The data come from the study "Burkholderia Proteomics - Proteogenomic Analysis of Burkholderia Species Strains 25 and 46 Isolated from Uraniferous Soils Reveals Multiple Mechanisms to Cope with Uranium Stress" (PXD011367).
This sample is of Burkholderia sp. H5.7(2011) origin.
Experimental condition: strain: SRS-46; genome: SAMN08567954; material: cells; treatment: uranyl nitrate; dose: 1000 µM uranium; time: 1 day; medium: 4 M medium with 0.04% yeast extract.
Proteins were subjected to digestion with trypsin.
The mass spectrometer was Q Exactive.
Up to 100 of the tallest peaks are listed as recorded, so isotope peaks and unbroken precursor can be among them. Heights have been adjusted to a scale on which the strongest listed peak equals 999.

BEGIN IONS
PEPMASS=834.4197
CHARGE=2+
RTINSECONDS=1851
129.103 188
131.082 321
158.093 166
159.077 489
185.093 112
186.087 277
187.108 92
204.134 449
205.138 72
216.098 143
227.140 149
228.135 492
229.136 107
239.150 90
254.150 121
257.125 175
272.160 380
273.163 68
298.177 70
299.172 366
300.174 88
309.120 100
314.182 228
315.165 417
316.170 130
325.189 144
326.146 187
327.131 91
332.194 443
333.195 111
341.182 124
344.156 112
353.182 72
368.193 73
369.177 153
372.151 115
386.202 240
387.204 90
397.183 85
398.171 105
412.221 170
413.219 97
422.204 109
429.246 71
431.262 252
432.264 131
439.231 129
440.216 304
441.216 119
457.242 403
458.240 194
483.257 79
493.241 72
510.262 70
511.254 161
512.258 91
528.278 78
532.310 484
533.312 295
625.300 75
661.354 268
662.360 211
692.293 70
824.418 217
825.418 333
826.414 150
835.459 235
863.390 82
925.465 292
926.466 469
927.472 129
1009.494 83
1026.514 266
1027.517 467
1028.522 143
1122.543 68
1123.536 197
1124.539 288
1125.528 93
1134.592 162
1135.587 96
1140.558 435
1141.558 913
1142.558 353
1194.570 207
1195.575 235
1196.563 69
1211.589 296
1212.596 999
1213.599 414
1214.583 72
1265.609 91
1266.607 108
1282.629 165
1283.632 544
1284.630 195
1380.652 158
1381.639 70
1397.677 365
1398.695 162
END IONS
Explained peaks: nothing assigned
Best match: no reliable match
Neutral mass: 1666.825 Da